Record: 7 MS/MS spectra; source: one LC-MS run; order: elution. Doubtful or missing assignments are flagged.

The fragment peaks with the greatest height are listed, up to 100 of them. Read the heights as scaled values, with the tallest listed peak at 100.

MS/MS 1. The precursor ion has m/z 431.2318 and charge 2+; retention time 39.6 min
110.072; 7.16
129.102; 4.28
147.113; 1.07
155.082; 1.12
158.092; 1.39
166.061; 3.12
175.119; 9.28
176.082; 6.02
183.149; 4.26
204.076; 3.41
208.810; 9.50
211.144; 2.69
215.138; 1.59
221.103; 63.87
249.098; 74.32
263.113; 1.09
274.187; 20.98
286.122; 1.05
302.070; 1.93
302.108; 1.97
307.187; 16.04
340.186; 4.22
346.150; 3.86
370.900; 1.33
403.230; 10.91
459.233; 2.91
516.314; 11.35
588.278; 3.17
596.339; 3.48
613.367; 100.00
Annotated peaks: immonium H (110.072), y1-NH3 (158.092), y1 (175.119), internal PL-CO (183.149), internal PL (211.144), a2 (221.103), b2 (249.098), y2 (274.187), y5²⁺ (307.187), internal PLE (340.186), b3 (346.150), y3 (403.230), b4 (459.233), y4 (516.314), b5 (588.278), y5-NH3 (596.339), y5 (613.367)
Likeliest peptide: (pyro)-QHPLEVR
Probability: 99%
Precursor mass error: -1.6 ppm | Neutral mass: 860.449 Da

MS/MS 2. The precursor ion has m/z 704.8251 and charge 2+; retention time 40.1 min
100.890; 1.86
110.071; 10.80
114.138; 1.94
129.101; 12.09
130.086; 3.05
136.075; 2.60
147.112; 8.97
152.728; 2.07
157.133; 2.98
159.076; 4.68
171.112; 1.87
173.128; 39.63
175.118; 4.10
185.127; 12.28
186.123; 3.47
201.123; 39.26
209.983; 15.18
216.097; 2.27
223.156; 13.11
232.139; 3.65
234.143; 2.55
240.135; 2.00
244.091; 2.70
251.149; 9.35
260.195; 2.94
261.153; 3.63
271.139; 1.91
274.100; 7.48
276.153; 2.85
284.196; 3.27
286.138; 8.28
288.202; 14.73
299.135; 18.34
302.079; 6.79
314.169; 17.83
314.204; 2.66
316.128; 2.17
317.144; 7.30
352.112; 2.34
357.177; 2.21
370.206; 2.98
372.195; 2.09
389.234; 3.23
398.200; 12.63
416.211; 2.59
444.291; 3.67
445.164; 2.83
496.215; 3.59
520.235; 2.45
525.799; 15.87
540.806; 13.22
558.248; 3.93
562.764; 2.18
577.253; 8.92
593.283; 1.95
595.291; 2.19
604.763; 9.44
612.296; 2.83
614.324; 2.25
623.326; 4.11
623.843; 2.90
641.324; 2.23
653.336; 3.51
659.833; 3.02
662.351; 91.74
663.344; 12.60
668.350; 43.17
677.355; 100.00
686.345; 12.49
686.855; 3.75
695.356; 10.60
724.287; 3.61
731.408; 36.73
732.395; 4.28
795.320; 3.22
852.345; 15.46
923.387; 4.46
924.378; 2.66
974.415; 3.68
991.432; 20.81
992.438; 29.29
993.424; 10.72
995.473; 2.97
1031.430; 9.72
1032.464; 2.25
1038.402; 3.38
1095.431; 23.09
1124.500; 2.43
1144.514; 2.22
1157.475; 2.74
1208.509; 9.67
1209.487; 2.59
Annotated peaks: y1-H2O (129.101), y1-NH3 (130.086), y1 (147.112), a2 (173.128), b2 (201.123), y2 (234.143), internal GDA (244.091), internal IIG (284.196), internal IGD (286.138), b3 (314.204), internal IGDA (357.177), y5 (520.235), y6 (577.253), y13²⁺ (604.763), b7 (614.324), y7 (724.287), y8 (795.320), y9 (852.345), y10 (923.387), y11-CH4SO (974.415), y12-CH4SO (1031.430), y11 (1038.402), y12 (1095.431), y13-CH4SO (1144.514), b13-H2O (1157.475), y13 (1208.509)
Likeliest peptide: SIIGDAGAM(ox)GGNDSK
Probability: 99%
Precursor mass error: +4.0 ppm | Neutral mass: 1407.636 Da

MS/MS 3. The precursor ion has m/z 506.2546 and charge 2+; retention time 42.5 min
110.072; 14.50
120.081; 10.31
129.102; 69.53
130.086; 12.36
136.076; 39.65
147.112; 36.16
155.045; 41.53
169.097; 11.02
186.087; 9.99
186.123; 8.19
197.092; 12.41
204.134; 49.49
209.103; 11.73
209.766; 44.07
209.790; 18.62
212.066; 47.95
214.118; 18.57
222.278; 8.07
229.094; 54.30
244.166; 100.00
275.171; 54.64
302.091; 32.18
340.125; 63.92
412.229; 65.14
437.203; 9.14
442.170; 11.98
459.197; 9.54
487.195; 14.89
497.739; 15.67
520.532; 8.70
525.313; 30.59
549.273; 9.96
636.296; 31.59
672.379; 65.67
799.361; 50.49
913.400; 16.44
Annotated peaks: none made
Likeliest peptide: unassigned
Neutral mass: 1010.495 Da

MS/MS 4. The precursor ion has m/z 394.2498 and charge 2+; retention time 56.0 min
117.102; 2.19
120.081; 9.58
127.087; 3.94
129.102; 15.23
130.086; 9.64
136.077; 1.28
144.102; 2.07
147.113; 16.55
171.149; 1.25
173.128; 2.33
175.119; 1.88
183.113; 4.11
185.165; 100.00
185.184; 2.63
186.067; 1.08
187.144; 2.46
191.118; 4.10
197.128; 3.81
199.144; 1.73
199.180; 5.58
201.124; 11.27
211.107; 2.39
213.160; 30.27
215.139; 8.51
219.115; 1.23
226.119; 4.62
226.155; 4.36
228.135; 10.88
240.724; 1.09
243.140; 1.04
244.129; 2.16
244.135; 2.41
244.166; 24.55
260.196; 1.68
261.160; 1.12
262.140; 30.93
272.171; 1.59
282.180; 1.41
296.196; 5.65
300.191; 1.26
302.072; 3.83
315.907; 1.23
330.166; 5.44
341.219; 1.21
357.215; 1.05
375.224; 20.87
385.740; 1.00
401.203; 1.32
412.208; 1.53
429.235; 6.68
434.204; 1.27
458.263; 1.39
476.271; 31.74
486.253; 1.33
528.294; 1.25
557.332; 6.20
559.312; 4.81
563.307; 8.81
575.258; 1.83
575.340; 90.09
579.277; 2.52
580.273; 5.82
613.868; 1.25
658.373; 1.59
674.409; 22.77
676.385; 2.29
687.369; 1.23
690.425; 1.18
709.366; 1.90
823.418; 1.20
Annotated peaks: y1-H2O (129.102), y1-NH3 (130.086), y1 (147.113), internal VV-CO (171.149), internal VT-CO (173.128), internal VT-H2O (183.113), a2 (185.165), internal TL-CO (187.144), internal TL-H2O (197.128), internal VV (199.144), internal VT (201.124), b2 (213.160), internal TL (215.139), y2-H2O (244.129), y2 (262.140), internal VVT-H2O (282.180), internal VVT (300.191), internal TLD (330.166), y3-H2O (357.215), y3 (375.224), prec-NH3²⁺ (385.740), internal VTLD (429.235), y4-H2O (458.263), y4 (476.271), y5-H2O (557.332), y5 (575.340), y6 (674.409)
Likeliest peptide: LVVTLDK
Probability: 95%
Precursor mass error: -0.1 ppm | Neutral mass: 786.485 Da

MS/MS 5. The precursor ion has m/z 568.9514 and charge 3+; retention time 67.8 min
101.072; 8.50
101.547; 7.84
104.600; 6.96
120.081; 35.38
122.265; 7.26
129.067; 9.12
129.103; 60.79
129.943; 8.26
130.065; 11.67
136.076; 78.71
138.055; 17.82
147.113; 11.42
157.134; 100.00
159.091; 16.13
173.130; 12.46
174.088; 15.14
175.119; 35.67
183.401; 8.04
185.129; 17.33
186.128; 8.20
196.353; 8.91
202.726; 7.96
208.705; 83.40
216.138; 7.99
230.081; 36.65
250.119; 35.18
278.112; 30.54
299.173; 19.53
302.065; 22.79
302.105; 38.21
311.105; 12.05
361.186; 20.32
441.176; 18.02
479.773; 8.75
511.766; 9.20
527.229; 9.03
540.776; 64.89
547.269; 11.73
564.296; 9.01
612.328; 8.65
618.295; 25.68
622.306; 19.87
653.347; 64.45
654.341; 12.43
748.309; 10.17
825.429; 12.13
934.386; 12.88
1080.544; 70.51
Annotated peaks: immonium F (120.081), immonium Y (136.076), a2 (157.134), y1 (175.119), b2 (185.129), internal NY-CO (250.119), internal NY (278.112), b3 (299.173), internal NYY (441.176), y9²⁺ (540.776), y10²⁺ (622.306), y5 (653.347), y9 (1080.544)
Likeliest peptide: ALNYYPDSKPFAYR
Probability: 90%
Precursor mass error: +0.9 ppm | Neutral mass: 1703.832 Da

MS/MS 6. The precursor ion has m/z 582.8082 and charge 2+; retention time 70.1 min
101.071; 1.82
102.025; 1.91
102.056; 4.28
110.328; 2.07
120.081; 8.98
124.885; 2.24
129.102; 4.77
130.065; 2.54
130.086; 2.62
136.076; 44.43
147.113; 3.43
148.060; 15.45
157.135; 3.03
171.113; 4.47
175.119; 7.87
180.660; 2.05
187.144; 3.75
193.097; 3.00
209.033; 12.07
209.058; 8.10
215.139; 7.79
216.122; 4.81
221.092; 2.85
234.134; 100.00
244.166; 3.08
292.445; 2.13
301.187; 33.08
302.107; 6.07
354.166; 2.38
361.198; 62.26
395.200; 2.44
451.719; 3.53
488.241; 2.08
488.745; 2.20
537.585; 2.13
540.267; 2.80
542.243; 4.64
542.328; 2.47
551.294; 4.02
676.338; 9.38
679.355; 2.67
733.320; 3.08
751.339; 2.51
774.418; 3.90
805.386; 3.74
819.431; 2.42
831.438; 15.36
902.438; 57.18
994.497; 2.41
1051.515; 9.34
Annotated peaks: immonium Q (101.071), y1-H2O (129.102), y1-NH3 (130.086), immonium Y (136.076), y1 (147.113), b2 (171.113), y3 (301.187), y9-H2O²⁺ (488.745), y5 (542.328), b7 (751.339), y7 (774.418), y8 (831.438), y9 (994.497), y10 (1051.515)
Likeliest peptide: LGYGTMQLPGK
Probability: 99%
Precursor mass error: +0.8 ppm | Neutral mass: 1163.602 Da

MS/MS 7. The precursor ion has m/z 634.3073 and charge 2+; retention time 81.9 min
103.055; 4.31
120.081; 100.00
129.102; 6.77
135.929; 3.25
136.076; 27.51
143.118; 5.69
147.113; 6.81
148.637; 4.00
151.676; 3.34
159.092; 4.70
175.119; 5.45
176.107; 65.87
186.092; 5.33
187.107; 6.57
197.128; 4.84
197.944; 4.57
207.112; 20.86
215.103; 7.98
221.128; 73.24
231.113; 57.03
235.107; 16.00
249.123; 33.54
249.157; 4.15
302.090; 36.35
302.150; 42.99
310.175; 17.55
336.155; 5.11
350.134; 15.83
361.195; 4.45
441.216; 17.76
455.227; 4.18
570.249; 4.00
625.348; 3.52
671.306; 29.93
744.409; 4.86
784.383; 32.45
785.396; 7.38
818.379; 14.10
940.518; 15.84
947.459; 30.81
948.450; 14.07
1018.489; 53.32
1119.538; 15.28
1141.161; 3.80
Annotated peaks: none made
Likeliest peptide: unknown
Neutral mass: 1266.600 Da

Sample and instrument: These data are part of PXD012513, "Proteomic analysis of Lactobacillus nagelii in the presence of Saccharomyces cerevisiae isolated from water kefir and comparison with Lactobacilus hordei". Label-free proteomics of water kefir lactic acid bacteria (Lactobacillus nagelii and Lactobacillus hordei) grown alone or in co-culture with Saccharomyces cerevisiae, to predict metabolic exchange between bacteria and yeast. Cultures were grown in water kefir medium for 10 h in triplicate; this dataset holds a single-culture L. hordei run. Digestion of the proteins employed trypsin. The spectra come from Q Exactive HF, and fragmentation was by HCD.